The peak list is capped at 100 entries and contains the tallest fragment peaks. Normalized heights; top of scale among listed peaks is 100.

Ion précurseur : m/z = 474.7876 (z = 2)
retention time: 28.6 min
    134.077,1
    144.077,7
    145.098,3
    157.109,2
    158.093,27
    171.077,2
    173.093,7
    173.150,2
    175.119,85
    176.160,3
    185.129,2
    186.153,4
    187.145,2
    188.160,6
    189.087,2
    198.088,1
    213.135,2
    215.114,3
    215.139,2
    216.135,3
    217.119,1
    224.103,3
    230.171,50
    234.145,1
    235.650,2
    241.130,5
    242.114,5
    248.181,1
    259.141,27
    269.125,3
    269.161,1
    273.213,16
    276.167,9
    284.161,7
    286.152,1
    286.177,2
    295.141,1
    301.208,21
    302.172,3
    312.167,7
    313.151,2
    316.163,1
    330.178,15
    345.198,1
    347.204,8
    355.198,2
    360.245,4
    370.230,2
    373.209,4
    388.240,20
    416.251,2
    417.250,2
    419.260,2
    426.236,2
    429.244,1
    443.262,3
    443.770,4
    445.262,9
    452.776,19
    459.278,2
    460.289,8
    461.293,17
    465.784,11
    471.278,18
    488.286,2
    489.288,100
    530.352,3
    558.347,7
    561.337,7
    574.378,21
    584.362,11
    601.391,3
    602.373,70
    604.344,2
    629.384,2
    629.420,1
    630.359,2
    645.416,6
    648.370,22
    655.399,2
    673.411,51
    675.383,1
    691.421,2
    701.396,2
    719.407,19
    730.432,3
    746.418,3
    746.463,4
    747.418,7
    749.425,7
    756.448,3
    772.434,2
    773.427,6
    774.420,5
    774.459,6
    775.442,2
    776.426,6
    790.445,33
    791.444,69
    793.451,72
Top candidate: (tmt)-ASTIATR
Probability correct: 0.99
Also possible: -
Modifications: a TMT 6/10/11-plex tag on the N-terminus | Molecular formula: C37[13C]4H74N11[15N]O13 | Monoisotopic mass: 947.5603 Da | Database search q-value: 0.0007 | Organism: Drosophila melanogaster | Precursor neutral mass: 947.561 Da
Peak identities: 175.12 (y1), 276.17 (y2), 347.20 (y3), 460.29 (y4), 561.34 (y5), 648.37 (y6), 301.21 (b1), 388.24 (b2), 489.29 (b3), 602.37 (b4), 673.41 (b5), 774.46 (b6), 157.11 (y1-H2O), 158.09 (y1-NH3), 259.14 (y2-NH3), 330.18 (y3-NH3), 443.26 (y4-NH3), 630.36 (y6-H2O), 370.23 (b2-H2O), 471.28 (b3-H2O), 584.36 (b4-H2O), 655.40 (b5-H2O), 756.45 (b6-H2O), 273.21 (a1), 360.25 (a2), 461.29 (a3), 574.38 (a4), 645.42 (a5), 746.46 (a6), 465.78 (p-H2O++), 145.10 (AT-CO internal), 171.08 (ST-H2O internal), 173.09 (AT internal), 185.13 (IA internal), 187.15 (TI-CO internal), 189.09 (ST internal), 215.14 (TI internal), 284.16 (STI-H2O internal), 286.18 (TIA internal), 302.17 (STI internal), 373.21 (STIA internal), 230.17 (whole tag)

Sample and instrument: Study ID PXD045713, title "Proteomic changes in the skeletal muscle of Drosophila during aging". The sample analysed here came from Drosophila melanogaster. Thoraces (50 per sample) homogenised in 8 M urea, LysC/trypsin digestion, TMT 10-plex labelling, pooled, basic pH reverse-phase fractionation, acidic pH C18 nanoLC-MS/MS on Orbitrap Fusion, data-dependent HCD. Recorded for this sample: run type: fraction series; strain: w1118; material: thorax (skeletal muscle), male; mixed conditions: age 1 week and 8 weeks; fraction: 15. Enzyme: trypsin. Spectra were acquired by HCD fragmentation; the instrument was Orbitrap Fusion.